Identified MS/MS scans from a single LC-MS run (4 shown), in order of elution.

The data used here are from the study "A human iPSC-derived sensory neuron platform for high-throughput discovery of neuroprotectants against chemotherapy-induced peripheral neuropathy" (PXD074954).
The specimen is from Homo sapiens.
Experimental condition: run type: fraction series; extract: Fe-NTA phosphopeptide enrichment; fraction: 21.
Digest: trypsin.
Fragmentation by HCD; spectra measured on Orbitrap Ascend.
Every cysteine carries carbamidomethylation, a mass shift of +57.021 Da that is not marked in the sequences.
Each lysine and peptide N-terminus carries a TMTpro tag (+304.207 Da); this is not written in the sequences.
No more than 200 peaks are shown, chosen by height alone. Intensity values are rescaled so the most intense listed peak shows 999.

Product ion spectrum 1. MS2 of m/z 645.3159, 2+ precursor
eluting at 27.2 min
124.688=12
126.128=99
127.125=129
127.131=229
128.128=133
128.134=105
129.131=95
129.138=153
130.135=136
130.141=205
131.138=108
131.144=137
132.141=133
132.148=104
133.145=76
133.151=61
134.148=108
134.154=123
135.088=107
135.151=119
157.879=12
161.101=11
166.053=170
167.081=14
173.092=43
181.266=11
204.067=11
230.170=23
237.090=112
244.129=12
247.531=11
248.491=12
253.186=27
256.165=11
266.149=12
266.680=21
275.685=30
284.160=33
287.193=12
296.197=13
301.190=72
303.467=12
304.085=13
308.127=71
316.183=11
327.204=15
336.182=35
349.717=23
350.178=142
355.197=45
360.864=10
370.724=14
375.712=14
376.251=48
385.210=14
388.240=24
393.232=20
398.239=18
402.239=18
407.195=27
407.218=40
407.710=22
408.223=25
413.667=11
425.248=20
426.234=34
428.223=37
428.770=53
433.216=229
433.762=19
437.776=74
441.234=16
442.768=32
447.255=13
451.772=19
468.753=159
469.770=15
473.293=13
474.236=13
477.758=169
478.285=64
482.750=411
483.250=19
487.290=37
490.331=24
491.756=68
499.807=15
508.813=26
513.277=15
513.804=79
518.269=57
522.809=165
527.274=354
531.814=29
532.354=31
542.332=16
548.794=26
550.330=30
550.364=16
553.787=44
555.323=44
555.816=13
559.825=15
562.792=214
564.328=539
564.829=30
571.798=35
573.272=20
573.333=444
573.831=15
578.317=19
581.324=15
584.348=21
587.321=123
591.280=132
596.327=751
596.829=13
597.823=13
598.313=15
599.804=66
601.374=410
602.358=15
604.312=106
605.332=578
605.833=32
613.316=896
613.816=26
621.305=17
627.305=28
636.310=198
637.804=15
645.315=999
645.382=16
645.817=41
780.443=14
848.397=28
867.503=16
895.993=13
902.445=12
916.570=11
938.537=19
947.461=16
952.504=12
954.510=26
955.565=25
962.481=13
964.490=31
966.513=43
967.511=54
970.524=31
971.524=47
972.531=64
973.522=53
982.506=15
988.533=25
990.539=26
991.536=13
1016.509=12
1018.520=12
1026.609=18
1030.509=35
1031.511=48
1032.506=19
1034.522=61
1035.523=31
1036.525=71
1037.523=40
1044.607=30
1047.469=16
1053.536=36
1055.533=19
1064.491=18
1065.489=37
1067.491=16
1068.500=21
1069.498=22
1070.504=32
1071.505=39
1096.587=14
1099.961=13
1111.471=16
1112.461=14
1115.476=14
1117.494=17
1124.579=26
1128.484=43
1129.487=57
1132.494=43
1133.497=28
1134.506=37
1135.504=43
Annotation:
126.128  tag reporter
127.125  tag reporter
127.131  tag reporter
128.128  tag reporter
128.134  tag reporter
129.131  tag reporter
129.138  tag reporter
130.135  tag reporter
130.141  tag reporter
131.138  tag reporter
131.144  tag reporter
132.141  tag reporter
132.148  tag reporter
133.145  tag reporter
133.151  tag reporter
134.148  tag reporter
134.154  tag reporter
135.151  tag reporter
166.053  y1
173.092  y2-64
237.090  y2
244.129  y3-64
266.149  int PSV-18
284.160  int PSV
308.127  y3
349.717  b4-98(2+)
355.197  int PSVA
376.251  b1
393.232  b5-98(2+)
407.195  y4
426.234  int PSVAA
433.216  b5-18(2+)
442.768  b6-98(2+)
478.285  b7-98(2+)
482.750  b6-18(2+)
483.250  b6-18(2+) iso1
491.756  b6(2+)
513.804  b8-98(2+)
518.269  b7-18(2+)
527.274  b7(2+)
532.354  b2
553.787  b8-18(2+)
562.792  b8(2+)
573.272  y6-18
591.280  y6
596.327  p-98(2+)
596.829  p-98(2+) iso1
601.374  b3-98
613.316  p-64(2+)
613.816  p-64(2+) iso1
636.310  p-18(2+)
645.315  p(2+)
645.817  p(2+) iso1
954.510  a6
955.565  b7-98
964.490  b6-18
982.506  b6
1026.609  b8-98
1053.536  b7
1096.587  a8
1124.579  b8
Candidate: ARS[Phospho]PSVAAM[Oxidation] - 99%
Calculated monoisotopic mass: 1288.6171 Da
Species: Homo sapiens

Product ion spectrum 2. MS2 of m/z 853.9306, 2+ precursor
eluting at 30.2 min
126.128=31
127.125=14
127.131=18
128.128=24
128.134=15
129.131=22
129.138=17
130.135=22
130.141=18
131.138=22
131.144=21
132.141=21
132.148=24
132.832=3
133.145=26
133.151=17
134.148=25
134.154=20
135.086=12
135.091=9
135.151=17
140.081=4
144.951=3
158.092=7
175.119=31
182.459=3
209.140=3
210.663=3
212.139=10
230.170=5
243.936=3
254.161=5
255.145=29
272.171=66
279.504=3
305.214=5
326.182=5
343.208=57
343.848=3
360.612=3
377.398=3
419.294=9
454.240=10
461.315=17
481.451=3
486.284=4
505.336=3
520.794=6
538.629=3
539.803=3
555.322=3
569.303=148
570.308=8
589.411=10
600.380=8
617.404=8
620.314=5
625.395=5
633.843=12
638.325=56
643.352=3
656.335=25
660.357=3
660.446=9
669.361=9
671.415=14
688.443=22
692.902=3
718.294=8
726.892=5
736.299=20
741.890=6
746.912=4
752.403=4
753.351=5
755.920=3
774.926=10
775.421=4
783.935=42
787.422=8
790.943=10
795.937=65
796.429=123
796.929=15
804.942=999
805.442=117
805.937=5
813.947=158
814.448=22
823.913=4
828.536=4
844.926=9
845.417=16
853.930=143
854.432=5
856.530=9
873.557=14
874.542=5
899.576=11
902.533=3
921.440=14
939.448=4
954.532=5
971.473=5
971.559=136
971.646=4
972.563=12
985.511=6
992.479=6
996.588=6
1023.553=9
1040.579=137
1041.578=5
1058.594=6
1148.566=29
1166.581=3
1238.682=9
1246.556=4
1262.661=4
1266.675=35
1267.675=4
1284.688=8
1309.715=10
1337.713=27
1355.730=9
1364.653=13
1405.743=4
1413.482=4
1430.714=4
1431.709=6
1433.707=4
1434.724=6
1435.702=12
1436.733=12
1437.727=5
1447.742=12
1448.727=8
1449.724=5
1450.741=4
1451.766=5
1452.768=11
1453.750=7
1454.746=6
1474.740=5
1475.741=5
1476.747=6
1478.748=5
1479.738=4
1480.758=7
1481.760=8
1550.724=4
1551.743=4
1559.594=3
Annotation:
126.128  tag reporter
127.125  tag reporter
127.131  tag reporter
128.128  tag reporter
128.134  tag reporter
129.131  tag reporter
129.138  tag reporter
130.135  tag reporter
130.141  tag reporter
131.138  tag reporter
131.144  tag reporter
132.141  tag reporter
132.148  tag reporter
133.145  tag reporter
133.151  tag reporter
134.148  tag reporter
134.154  tag reporter
135.151  tag reporter
158.092  y1-17
175.119  y1
254.161  y2-18
255.145  y2-17
272.171  y2
305.214  whole tag
326.182  y3-17
343.208  y3
454.240  y4-18
461.315  b1
486.284  b7(2+)
520.794  b8-98(2+)
569.303  y5
570.308  y5 iso1
589.411  a3
600.380  b3-17
617.404  b3
633.843  b10-98(2+)
638.325  y6-98
660.446  a4
669.361  b11-98(2+)
671.415  b4-17
688.443  b4
718.294  y6-18
736.299  y6
753.351  y7-98
804.942  p-98(2+)
805.442  p-98(2+) iso1
805.937  p-98(2+) iso2
828.536  a6
844.926  p-18(2+)
845.417  p-17(2+)
853.930  p(2+)
854.432  p(2+) iso1
856.530  b6
921.440  y9-98
954.532  b7-17
971.559  b7
972.563  b7 iso1
992.479  y10-98
1040.579  b8-98
1041.578  b8-98 iso1
1148.566  y12-98
1266.675  b10-98
1267.675  b10-98 iso1
1337.713  b11-98
1364.653  b10
Candidate: RGVAPADS[Phospho]PEAPR - 99%
Calculated monoisotopic mass: 1705.8473 Da
Species: Homo sapiens

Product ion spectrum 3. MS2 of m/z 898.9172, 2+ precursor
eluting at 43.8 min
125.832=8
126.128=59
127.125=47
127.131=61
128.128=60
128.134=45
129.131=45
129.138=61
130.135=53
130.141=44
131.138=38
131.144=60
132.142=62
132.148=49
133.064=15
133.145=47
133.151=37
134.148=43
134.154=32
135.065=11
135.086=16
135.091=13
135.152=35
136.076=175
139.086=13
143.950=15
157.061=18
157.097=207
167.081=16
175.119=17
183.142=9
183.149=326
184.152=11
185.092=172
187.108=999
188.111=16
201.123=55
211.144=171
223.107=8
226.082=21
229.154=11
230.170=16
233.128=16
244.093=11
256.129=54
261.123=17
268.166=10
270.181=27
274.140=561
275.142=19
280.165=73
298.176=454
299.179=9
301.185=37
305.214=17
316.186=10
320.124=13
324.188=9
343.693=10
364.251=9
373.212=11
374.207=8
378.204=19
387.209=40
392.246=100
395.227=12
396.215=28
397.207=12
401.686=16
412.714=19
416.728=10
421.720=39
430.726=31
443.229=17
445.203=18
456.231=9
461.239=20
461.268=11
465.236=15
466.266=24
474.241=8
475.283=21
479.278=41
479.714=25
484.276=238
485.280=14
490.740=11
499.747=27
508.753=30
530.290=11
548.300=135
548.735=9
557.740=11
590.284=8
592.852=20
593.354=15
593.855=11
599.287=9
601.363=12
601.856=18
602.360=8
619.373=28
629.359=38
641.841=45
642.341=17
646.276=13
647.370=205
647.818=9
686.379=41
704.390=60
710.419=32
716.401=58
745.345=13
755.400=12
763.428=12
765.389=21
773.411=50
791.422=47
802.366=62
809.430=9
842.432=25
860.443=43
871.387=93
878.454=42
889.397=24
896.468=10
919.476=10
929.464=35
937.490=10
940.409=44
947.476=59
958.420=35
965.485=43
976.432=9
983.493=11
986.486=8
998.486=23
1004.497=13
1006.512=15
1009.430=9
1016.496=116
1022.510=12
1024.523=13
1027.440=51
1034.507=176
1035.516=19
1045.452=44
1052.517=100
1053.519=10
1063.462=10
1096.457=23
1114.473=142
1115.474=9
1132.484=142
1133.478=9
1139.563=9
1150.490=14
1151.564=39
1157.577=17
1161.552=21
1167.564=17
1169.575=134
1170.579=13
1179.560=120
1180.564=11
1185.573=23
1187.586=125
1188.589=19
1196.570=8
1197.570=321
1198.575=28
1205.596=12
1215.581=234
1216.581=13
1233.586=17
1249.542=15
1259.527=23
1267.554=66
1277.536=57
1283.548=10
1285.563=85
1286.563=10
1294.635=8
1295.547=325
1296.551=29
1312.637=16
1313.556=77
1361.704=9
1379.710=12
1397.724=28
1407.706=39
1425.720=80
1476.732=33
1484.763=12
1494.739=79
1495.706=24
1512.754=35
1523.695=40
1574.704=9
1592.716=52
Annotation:
126.128  tag reporter
127.125  tag reporter
127.131  tag reporter
128.128  tag reporter
128.134  tag reporter
129.131  tag reporter
129.138  tag reporter
130.135  tag reporter
130.141  tag reporter
131.138  tag reporter
131.144  tag reporter
132.142  tag reporter
132.148  tag reporter
133.145  tag reporter
133.151  tag reporter
134.148  tag reporter
134.154  tag reporter
135.152  tag reporter
136.076  immonium Y
157.097  int VG
167.081  int SP-18
183.149  int PI-28
184.152  int PI-28 iso1
185.092  int SP
187.108  y2
188.111  y2 iso1
201.123  int IS
211.144  int PI
233.128  int YP-28
256.129  y3-18
261.123  int YP
274.140  y3
275.142  y3 iso1
280.165  int PIS-18
298.176  int PIS
299.179  int PIS iso1
305.214  whole tag
364.251  a1
374.207  int YPI
392.246  b1
395.227  int PISP
461.239  int SYPI
461.268  b2-18
466.266  y5-18
479.278  b2
484.276  y5
485.280  y5 iso1
548.300  b3-98
646.276  b3
647.370  b4-98
704.390  b5-98
745.345  b4
791.422  b6-98
802.366  b5
871.387  b6-18
878.454  b7-98
889.397  b6
958.420  b7-18
965.485  b8-98
976.432  b7
1045.452  b8-18
1052.517  b9-98
1053.519  b9-98 iso1
1063.462  b8
1132.484  b9-18
1133.478  b9-18 iso1
1150.490  b9
1151.564  y12
1215.581  b10-98
1216.581  b10-98 iso1
1285.563  a10
1286.563  a10 iso1
1295.547  b10-18
1296.551  b10-18 iso1
1312.637  b11-98
1313.556  b10
1425.720  b12-98
1495.706  a12
1512.754  b13-98
1523.695  b12
1592.716  b13-18
Candidate: SSS[Phospho]VGSSSSYPISPA - 98%
Calculated monoisotopic mass: 1795.8202 Da
Species: Homo sapiens

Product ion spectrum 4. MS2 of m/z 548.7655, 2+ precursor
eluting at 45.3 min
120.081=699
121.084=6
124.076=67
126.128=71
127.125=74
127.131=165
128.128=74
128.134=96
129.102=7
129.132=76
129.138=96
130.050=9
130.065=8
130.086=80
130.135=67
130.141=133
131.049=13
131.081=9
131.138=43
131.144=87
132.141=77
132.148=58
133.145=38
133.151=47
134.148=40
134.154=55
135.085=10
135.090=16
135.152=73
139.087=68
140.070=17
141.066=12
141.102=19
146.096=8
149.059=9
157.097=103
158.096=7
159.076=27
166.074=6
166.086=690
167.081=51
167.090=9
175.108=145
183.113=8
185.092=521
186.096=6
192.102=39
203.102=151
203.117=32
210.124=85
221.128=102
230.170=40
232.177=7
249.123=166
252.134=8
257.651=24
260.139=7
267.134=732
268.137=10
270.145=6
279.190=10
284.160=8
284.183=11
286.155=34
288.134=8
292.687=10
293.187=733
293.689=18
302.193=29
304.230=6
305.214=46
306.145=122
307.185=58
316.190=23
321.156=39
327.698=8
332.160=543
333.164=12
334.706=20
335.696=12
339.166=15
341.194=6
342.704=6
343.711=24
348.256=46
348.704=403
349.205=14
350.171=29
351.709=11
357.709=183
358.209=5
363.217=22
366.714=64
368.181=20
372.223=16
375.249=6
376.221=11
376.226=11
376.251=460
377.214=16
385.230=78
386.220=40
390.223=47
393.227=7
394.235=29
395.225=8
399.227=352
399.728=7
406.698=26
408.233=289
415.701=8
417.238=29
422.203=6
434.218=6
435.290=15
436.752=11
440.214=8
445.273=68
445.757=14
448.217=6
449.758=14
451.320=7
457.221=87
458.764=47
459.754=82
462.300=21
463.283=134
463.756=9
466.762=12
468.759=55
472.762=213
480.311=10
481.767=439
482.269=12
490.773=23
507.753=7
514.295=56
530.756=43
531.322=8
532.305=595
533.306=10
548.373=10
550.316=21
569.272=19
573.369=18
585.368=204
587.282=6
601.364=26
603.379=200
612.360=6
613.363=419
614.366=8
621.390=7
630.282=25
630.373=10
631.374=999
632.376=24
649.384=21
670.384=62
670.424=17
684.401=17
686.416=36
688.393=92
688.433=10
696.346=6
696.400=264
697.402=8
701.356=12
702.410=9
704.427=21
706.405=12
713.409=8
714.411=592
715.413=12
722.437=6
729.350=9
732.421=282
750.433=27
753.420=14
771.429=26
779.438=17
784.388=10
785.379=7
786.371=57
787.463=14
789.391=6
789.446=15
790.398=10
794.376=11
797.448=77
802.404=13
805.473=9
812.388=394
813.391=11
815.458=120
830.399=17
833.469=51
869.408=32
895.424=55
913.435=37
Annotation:
120.081  immonium F
121.084  immonium F iso1
126.128  tag reporter
127.125  tag reporter
127.131  tag reporter
128.128  tag reporter
128.134  tag reporter
129.132  tag reporter
129.138  tag reporter
130.135  tag reporter
130.141  tag reporter
131.138  tag reporter
131.144  tag reporter
132.141  tag reporter
132.148  tag reporter
133.145  tag reporter
133.151  tag reporter
134.148  tag reporter
134.154  tag reporter
135.152  tag reporter
166.086  y1
167.090  y1 iso1
249.123  y2-18
267.134  y2
268.137  y2 iso1
305.214  whole tag
348.256  a1
350.171  y3-18
368.181  y3
376.251  b1
435.290  a2
445.273  b2-18
463.283  b2
532.305  b3-98
533.306  b3-98 iso1
630.282  b3
631.374  b4-98
632.376  b4-98 iso1
701.356  a4
729.350  b4
732.421  b5-98
802.404  a5
812.388  b5-18
813.391  b5-18 iso1
830.399  b5
833.469  b6-98
913.435  b6-18
Candidate: ASS[Phospho]VTTF - 99%
Calculated monoisotopic mass: 1095.5174 Da